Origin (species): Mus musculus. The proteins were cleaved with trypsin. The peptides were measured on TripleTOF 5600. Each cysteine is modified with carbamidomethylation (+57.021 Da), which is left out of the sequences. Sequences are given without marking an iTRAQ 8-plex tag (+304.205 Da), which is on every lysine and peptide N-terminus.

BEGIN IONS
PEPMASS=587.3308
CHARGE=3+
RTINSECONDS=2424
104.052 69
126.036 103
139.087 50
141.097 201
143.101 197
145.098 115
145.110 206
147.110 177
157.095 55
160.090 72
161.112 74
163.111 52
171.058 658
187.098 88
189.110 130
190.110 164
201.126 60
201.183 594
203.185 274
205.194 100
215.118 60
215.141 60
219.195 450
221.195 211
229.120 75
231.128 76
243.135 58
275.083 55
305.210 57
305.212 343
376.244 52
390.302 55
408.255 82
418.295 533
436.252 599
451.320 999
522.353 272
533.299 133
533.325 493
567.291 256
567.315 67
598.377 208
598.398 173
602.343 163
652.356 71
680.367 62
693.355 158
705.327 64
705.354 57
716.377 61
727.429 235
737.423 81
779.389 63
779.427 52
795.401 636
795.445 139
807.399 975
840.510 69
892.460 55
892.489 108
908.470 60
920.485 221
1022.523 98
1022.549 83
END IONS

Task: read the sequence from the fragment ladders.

At charge 3+, a precursor m/z of 587.3308 gives a neutral mass of 1758.971 Da.

Here is the y series, read from the C-terminus and starting from water plus a proton (19.018):
y1 451.320: +432.302 = K(+304.21)
y2 598.377: +147.057 = F
y3 727.429: +129.052 = E
y4 840.510: +113.081 = L/I
Step from the last y ion to MH+: 919.47 = a stretch of undetermined residues

b ions, from the N-terminus, starting at a proton (1.007):
b1 418.295: +417.288 = L/I with the terminal +304.21
b2 533.325: +115.030 = D
b3 693.355: +160.030 = C(+57.02)
b4 807.399: +114.044 = N
b5 920.485: +113.086 = L/I

This spectrum was matched to IDCNLLEFK, which has a computed mass of 1758.980 Da. Caveat: nothing in these steps tells L from I.

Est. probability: 99%
Explained peaks: 305.212 cleaved tag, 390.302 a1, 418.295 b1, 451.320 y1, 533.325 b2, 598.377 y2, 693.355 b3, 727.429 y3, 807.399 b4, 840.510 y4, 892.489 a5, 920.485 b5